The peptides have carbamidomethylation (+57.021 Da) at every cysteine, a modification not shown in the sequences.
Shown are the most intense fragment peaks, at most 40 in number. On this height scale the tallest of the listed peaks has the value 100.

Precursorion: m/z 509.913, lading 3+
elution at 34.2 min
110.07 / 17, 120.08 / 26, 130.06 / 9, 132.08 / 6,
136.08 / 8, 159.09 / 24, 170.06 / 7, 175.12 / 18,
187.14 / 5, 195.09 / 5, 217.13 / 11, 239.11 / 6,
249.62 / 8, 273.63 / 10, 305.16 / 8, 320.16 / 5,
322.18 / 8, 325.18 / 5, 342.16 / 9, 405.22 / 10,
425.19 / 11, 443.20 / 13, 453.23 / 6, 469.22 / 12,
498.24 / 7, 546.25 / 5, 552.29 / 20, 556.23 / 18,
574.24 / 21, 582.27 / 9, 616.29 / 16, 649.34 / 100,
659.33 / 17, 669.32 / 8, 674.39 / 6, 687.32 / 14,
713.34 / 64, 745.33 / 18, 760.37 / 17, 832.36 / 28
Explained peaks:
* 649.34 = y5-CH4SO
* 713.34 = y5
* 120.08 = imm F
* 574.24 = b5
* 552.29 = y4-CH4SO
* 175.12 = y1
* 556.23 = b5-H2O
* 659.33 = a6
* 110.07 = imm H
* 616.29 = y4
* 687.32 = b6
* 443.20 = b4
* 469.22 = y3
* 425.19 = b4-H2O
* 405.22 = y3-CH4SO
* 342.16 = b3
* 322.18 = y2
* 305.16 = y2-NH3
* 669.32 = b6-H2O
* 239.11 = internal-HT
* 195.09 = internal-GH
Rank 1: FGHTMLQPFM(ox)FR
ID confidence: almost certain, 99%
PTMs: oxidation on M10
Elemental formula: C71H102N18O16S2
Theoretical neutral mass: 1526.7163 Da
Matched intensity: 68%
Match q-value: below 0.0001
From protein: Eosinophil peroxidase (Epx, P49290)
Taxon: Mus musculus
Measured neutral mass: 1526.717 Da
Residues the ladder does not order: F1-H3

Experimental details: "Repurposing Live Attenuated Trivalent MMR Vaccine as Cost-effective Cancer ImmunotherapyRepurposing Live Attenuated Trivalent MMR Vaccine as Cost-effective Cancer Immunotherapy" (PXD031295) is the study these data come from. The sample derives from Mus musculus. Sample details: strain: Hepa 1-6 syngeneic tumor; material: tumor tissue, formalin-fixed paraffin-embedded. The proteins underwent trypsin digestion. The measurements were made on Orbitrap Exploris 480.